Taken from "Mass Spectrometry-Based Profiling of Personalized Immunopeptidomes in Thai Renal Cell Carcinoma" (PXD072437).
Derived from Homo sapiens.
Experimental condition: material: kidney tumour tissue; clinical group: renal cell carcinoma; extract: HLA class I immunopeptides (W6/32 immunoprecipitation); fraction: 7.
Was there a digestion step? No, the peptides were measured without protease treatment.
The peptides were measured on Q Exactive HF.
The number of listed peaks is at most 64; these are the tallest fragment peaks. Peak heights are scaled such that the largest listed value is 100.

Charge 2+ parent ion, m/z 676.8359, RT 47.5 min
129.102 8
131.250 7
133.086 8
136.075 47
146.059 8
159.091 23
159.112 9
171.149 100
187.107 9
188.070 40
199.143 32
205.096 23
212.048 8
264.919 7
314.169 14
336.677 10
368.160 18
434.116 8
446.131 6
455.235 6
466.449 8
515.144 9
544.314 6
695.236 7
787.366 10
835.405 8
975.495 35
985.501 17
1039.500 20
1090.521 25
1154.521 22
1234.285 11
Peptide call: VVDPLRGTM[Oxidation]YW
How sure: good, 90%
Mods: oxidation on M9 | Backbone bonds with an ion: 4 of 10 | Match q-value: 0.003 | Protein match: Prolow-density lipoprotein receptor-related protein 1 (LRP1, Q07954) | Position in protein: 4007-4017
What each peak is:
Imm-Y: 136.075
Imm-W: 159.091
a2: 171.149
b2: 199.143
y1: 205.096
b3: 314.169
y2: 368.160
y8-CH4SO: 975.495
b9: 985.501
y8: 1039.500
y9-CH4SO: 1090.521
y9: 1154.521